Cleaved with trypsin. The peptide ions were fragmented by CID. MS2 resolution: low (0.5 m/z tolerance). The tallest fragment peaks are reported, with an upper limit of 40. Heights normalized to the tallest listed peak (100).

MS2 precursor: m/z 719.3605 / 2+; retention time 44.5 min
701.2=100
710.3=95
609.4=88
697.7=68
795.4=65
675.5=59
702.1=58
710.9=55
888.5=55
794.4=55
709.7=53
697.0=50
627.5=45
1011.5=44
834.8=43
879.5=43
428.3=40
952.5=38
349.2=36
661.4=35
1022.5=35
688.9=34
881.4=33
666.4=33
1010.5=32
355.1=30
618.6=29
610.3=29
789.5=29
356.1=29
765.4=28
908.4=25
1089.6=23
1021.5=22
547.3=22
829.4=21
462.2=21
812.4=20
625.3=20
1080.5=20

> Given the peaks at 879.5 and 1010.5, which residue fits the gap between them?
Between the peaks lies a gap of 131.0, matching methionine (M), for which the residue mass is 131.0.

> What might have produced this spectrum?
ALNEMNGVFISSR
How sure: high

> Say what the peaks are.
ion	m/z
y3	349.2
y4	462.2
y5	609.4
y7	765.4
y8	879.5
y9	1010.5
y11^2	627.5
b4	428.3
b8	829.4
b10	1089.6
b8-NH3	812.4
prec-H2O^2	710.3
y5+i	610.3

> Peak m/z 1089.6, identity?
The peak at m/z 1089.6 belongs to b10, i.e. the first 10 residues (ALNEMNGVFI), charge 1+.

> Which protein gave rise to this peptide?
RRM domain-containing protein (CHLRE_16g652900v5, A0A2K3CSY9), residues 70 to 82.

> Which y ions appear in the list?
y3, y4, y5, y7, y8, y9 and y11.

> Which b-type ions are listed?
b4, b8 and b10.